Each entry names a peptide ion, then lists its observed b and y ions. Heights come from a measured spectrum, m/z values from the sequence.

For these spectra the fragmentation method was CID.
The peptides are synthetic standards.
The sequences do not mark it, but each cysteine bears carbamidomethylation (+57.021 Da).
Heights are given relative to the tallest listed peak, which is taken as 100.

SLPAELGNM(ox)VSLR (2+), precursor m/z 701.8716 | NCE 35
peak 1228.624 2 <b12>
peak 1202.620 3 <y11>
peak 1115.540 2 <b11>
peak 1105.567 1 <y10>
peak 1034.530 2 <y9>
peak 1028.508 6 <b10>
peak 929.440 2 <b9>
peak 905.487 6 <y8>
peak 792.403 15 <y7>
peak 782.404 1 <b8>
peak 735.382 4 <y6>
peak 668.361 2 <b7>
peak 621.339 1 <y5>
peak 611.340 5 <b6>
peak 601.814 100 <y11++>
peak 553.287 1 <y10++>
peak 498.256 2 <b5>
peak 474.303 3 <y4>
peak 453.247 1 <y8++>
peak 375.235 6 <y3>
peak 369.213 1 <b4>
peak 368.195 1 <y6++>
peak 298.176 1 <b3>
peak 288.203 2 <y2>
peak 201.123 1 <b2>

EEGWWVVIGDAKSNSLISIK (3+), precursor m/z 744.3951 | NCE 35
peak 1444.837 1 <y14>
peak 1370.674 1 <b12>
peak 1345.769 1 <y13>
peak 1242.579 1 <b11>
peak 1232.684 1 <y12>
peak 1175.663 1 <y11>
peak 1171.542 1 <b10>
peak 1060.636 1 <y10>
peak 1056.515 1 <b9>
peak 1051.568 1 <y19++>
peak 1043.036 1 <b19++>
peak 999.493 1 <b8>
peak 989.599 1 <y9>
peak 987.046 18 <y18++>
peak 942.978 1 <b17++>
peak 886.436 1 <b16++>
peak 886.409 1 <b7>
peak 865.496 100 <y16++>
peak 861.504 2 <y8>
peak 829.894 1 <b15++>
peak 787.341 1 <b6>
peak 786.378 1 <b14++>
peak 772.456 49 <y15++>
peak 729.357 1 <b13++>
peak 722.922 48 <y14++>
peak 688.273 2 <b5>
peak 685.841 1 <b12++>
peak 673.388 28 <y13++>
peak 660.429 1 <y6>
peak 616.846 14 <y12++>
peak 588.335 3 <y11++>
peak 573.397 1 <y5>
peak 530.822 4 <y10++>
peak 502.193 1 <b4>
peak 495.303 1 <y9++>
peak 460.313 1 <y4>
peak 431.256 1 <y8++>
peak 387.740 1 <y7++>
peak 347.229 1 <y3>
peak 316.114 1 <b3>
peak 287.202 1 <y5++>
peak 260.197 1 <y2>
peak 259.092 1 <b2>

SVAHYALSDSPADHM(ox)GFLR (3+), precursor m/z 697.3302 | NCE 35
peak 1532.716 1 <y14>
peak 1461.679 1 <y13>
peak 1348.595 1 <y12>
peak 1314.596 4 <b13>
peak 1261.563 1 <y11>
peak 1199.569 1 <b12>
peak 1146.536 2 <y10>
peak 1128.532 1 <b11>
peak 1059.504 6 <y9>
peak 1031.479 6 <b10>
peak 1001.976 1 <y18++>
peak 962.451 4 <y8>
peak 944.447 38 <b9>
peak 901.894 2 <b17++>
peak 891.414 46 <y7>
peak 829.420 3 <b8>
peak 828.360 2 <b16++>
peak 799.849 4 <b15++>
peak 776.387 8 <y6>
peak 766.862 34 <y14++>
peak 742.388 9 <b7>
peak 726.331 5 <b14++>
peak 674.801 13 <y12++>
peak 657.802 12 <b13++>
peak 639.328 10 <y5>
peak 631.285 5 <y11++>
peak 629.304 12 <b6>
peak 600.288 1 <b12++>
peak 573.772 100 <y10++>
peak 564.770 17 <b11++>
peak 558.267 13 <b5>
peak 530.256 21 <y9++>
peak 516.243 2 <b10++>
peak 492.293 14 <y4>
peak 481.729 4 <y8++>
peak 472.727 1 <b9++>
peak 446.211 3 <y7++>
peak 435.271 1 <y3>
peak 415.214 1 <b8++>
peak 395.204 8 <b4>
peak 320.168 1 <y5++>
peak 315.156 1 <b6++>
peak 288.203 2 <y2>
peak 258.145 2 <b3>
peak 218.139 1 <y3++>
peak 198.106 1 <b4++>

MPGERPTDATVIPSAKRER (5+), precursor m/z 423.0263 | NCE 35
peak 1156.680 1 <y10>
peak 1155.546 1 <b11>
peak 1056.478 1 <b10>
peak 956.564 1 <y8>
peak 955.430 1 <b9>
peak 884.393 1 <b8>
peak 843.480 1 <y7>
peak 826.427 1 <b16++>
peak 769.366 1 <b7>
peak 762.380 1 <b15++>
peak 746.427 1 <y6>
peak 722.399 1 <y13++>
peak 683.345 1 <b13++>
peak 659.395 1 <y5>
peak 646.335 1 <b18+++>
peak 634.819 5 <b12++>
peak 628.341 1 <y17+++>
peak 614.362 1 <y11++>
peak 609.334 1 <y16+++>
peak 603.321 1 <b17+++>
peak 588.358 1 <y4>
peak 578.844 100 <y10++>
peak 571.266 1 <b5>
peak 566.320 1 <y15+++>
peak 551.287 1 <b16+++>
peak 528.743 11 <b10++>
peak 528.320 11 <y9++>
peak 514.286 1 <y14+++>
peak 481.935 1 <y13+++>
peak 478.785 8 <y8++>
peak 478.219 2 <b9++>
peak 460.263 1 <y3>
peak 448.253 1 <y12+++>
peak 442.700 1 <b8++>
peak 386.231 1 <y10+++>
peak 385.187 1 <b7++>
peak 373.717 5 <y6++>
peak 352.549 3 <y9+++>
peak 330.201 3 <y5++>
peak 319.526 4 <y8+++>
peak 304.162 1 <y2>
peak 294.682 1 <y4++>
peak 286.136 1 <b5++>
peak 286.122 1 <b3>
peak 281.831 21 <y7+++>
peak 249.480 1 <y6+++>
peak 229.101 1 <b2>
peak 196.791 1 <y4+++>
peak 175.119 7 <y1>
peak 154.092 1 <y3+++>

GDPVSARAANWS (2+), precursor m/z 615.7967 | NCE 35
peak 1125.544 1 <b11>
peak 1058.538 1 <y10>
peak 961.485 2 <y9>
peak 939.464 26 <b10>
peak 862.417 24 <y8>
peak 825.421 34 <b9>
peak 775.385 7 <y7>
peak 754.384 6 <b8>
peak 704.347 6 <y6>
peak 683.347 7 <b7>
peak 587.286 1 <y11++>
peak 563.275 94 <b11++>
peak 548.246 6 <y5>
peak 529.773 100 <y10++>
peak 527.246 4 <b6>
peak 481.246 1 <y9++>
peak 477.209 8 <y4>
peak 470.236 1 <b10++>
peak 456.209 5 <b5>
peak 413.214 1 <b9++>
peak 406.172 12 <y3>
peak 388.196 3 <y7++>
peak 369.177 6 <b4>
peak 342.177 1 <b7++>
peak 292.129 11 <y2>
peak 270.108 2 <b3>
peak 173.056 1 <b2>

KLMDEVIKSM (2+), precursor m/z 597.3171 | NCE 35
peak 1065.532 22 <y9>
peak 1044.576 8 <b9>
peak 957.544 83 <b8>
peak 952.448 28 <y8>
peak 829.449 100 <b7>
peak 821.407 12 <y7>
peak 716.365 27 <b6>
peak 706.380 25 <y6>
peak 617.296 6 <b5>
peak 577.338 7 <y5>
peak 533.270 2 <y9++>
peak 522.792 54 <b9++>
peak 488.254 35 <b4>
peak 479.276 7 <b8++>
peak 478.269 12 <y4>
peak 415.228 1 <b7++>
peak 411.207 1 <y7++>
peak 373.227 4 <b3>
peak 365.185 29 <y3>
peak 309.152 1 <b5++>
peak 289.173 1 <y5++>
peak 242.186 8 <b2>
peak 237.090 29 <y2>

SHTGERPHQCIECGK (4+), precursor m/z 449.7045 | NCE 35
peak 1128.492 1 <y9>
peak 1031.440 1 <y8>
peak 1030.481 1 <b9>
peak 902.423 1 <b8>
peak 894.381 3 <y7>
peak 796.838 1 <b13++>
peak 786.356 1 <y13++>
peak 766.322 29 <y6>
peak 765.364 1 <b7>
peak 735.832 3 <y12++>
peak 716.823 11 <b12++>
peak 668.311 4 <b6>
peak 652.302 8 <b11++>
peak 606.292 56 <y5>
peak 595.760 45 <b10++>
peak 570.260 16 <y14+++>
peak 564.750 28 <y9++>
peak 550.568 24 <b14+++>
peak 531.561 7 <b13+++>
peak 516.224 14 <y8++>
peak 515.744 14 <b9++>
peak 512.210 4 <b5>
peak 493.208 100 <y4>
peak 490.891 21 <y12+++>
peak 478.218 15 <b12+++>
peak 435.204 11 <b11+++>
peak 428.869 53 <y10+++>
peak 397.509 57 <b10+++>
peak 383.665 13 <y6++>
peak 383.186 13 <b7++>
peak 383.167 13 <b4>
peak 376.836 4 <y9+++>
peak 364.165 48 <y3>
peak 344.485 31 <y8+++>
peak 344.165 31 <b9+++>
peak 326.146 10 <b3>
peak 303.649 5 <y5++>
peak 301.479 9 <b8+++>
peak 247.107 1 <y4++>
peak 225.098 66 <b2>
peak 223.442 1 <b6+++>
peak 204.134 8 <y2>
peak 192.087 1 <b4++>
peak 182.586 1 <y3++>
peak 163.577 1 <b3++>
peak 147.113 2 <y1>